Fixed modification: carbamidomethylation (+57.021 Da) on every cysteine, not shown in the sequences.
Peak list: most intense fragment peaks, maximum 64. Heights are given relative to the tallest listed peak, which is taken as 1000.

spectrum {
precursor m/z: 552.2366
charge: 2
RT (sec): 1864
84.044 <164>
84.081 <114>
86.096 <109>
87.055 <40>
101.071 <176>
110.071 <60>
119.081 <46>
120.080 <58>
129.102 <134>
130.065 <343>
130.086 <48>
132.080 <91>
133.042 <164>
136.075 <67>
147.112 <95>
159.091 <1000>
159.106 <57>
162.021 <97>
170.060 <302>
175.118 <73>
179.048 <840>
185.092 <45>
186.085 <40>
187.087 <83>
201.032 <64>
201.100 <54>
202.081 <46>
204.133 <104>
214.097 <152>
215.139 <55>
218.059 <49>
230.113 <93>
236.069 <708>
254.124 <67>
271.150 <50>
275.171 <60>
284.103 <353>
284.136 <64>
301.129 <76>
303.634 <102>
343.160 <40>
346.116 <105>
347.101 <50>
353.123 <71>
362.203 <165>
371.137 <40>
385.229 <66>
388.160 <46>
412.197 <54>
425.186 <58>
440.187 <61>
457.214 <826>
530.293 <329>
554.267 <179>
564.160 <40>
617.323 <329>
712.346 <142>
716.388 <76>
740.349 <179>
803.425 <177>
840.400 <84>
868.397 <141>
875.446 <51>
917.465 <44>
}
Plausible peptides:
#1 NRADPWQGC: almost certain
PTMs: only the fixed ones; Chemical formula: C45H66N16O15S; Monoisotopic mass: 1102.4614 Da; Error: -2.5 ppm; Intensity explained: 53%; From protein: Small ribosomal subunit protein bS21m (MRPS21, P82921); Residues: 79-87; Protein's organism: Homo sapiens; Stretches of unproven order: N1-R2, A3-D4
Assignments: 84.044 imm Q-NH3, 87.055 a1, 101.071 imm Q, 133.042 imm C(cam), 159.091 imm W, 179.048 y1, 186.085 QG internal, 218.059 y2-H2O, 236.069 y2, 254.124 b2-NH3, 271.150 b2, 284.136 PW internal, 346.116 y3-H2O, 347.101 y3-NH3, 412.197 PWQ internal, 440.187 b4-NH3, 457.214 b4, 554.267 b5, 712.346 a6, 740.349 b6, 868.397 b7
Apparently also in the isolation window: WNSVSPASAGK (2+, m/z 552.28): 147.112 y1, 204.133 y2, 275.171 y3, 301.129 b2, 362.203 y4, 388.160 b3, 530.293 y6, 617.323 y7, 716.388 y8, 803.425 y9, 917.465 y10

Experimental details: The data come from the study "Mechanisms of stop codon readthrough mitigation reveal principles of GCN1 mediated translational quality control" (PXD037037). Species listed for the study: Caenorhabditis elegans and Homo sapiens. The digest was prepared with trypsin. The fragmentation method was HCD, and the measurements were made on Q Exactive HF.